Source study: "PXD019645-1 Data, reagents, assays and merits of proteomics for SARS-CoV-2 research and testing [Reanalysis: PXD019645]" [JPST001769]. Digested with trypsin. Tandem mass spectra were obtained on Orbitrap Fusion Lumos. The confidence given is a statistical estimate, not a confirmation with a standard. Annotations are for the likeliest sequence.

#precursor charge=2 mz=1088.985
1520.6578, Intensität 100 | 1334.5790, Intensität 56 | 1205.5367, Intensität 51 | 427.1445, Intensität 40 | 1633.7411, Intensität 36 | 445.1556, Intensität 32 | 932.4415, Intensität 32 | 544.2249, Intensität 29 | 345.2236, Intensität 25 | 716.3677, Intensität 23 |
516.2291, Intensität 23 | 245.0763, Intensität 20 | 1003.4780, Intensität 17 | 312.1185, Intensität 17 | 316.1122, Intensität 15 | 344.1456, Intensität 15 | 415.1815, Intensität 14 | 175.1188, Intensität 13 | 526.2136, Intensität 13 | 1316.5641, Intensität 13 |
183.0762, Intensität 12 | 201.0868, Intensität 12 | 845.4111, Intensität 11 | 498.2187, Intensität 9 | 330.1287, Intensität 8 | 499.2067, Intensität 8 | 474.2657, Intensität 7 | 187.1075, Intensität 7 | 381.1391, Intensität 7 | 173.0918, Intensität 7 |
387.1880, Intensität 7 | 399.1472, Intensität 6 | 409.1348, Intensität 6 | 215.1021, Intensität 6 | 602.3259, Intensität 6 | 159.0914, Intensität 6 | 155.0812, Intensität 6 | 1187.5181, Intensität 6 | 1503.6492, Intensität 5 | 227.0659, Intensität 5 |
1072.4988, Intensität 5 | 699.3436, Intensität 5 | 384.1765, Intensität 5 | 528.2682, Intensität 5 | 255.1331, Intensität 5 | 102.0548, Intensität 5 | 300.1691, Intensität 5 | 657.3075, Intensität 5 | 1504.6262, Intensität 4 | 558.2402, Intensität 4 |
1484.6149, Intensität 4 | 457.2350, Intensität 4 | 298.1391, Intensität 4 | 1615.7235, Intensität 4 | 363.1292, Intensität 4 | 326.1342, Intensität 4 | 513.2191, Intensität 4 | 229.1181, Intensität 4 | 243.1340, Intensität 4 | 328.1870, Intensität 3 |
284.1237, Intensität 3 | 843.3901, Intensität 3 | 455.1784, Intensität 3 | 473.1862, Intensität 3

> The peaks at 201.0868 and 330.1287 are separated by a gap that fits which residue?
Delta = 129.0419; match: glutamate (E) (residue mass 129.0426).

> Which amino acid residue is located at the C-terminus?
It is arginine (R).

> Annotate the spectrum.
y(1) +R at 175.1188 | y(3) +GL at 345.2236 | y(4) +E at 474.2657 | y(5) +Q at 602.3259 | y(6) +N at 716.3677 | y(7) +E at 845.4111 | y(8) +S at 932.4415 | y(9) +A at 1003.4780 | y(11) +DS at 1205.5367 | y(12) +E at 1334.5790 | y(13) +W at 1520.6578 | y(14) +I at 1633.7411 | b(2) +EA at 201.0868 | b(3) +E at 330.1287 | b(4) +D at 445.1556 | b(5) +V at 544.2249 | b(6) +I at 657.3075 | b(7) +W at 843.3901 | y(4)-NH3 at 457.2350 | y(6)-NH3 at 699.3436 | y(10)-H2O at 1072.4988 | y(11)-H2O at 1187.5181 | y(12)-H2O at 1316.5641 | y(14)-H2O at 1615.7235 | b(2)-H2O at 183.0762 | b(3)-H2O at 312.1185 | b(4)-H2O at 427.1445 | b(5)-H2O at 526.2136 | a(1) at 102.0548 | a(2) at 173.0918 | a(5) at 516.2291 | internal DV-CO at 187.1075 | internal DV at 215.1021 | internal ED-H2O at 227.0659 | internal ED at 245.0763 | internal IW at 300.1691 | internal AED at 316.1122 | internal EDV-H2O at 326.1342 | internal DVI at 328.1870 | internal EDV at 344.1456 | internal AEDV at 415.1815 | imm(W) at 159.0914

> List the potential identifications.
1) EAEDVIWEDSASENQEGLR, 99%

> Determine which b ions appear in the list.
b2, b3, b4, b5, b6 and b7.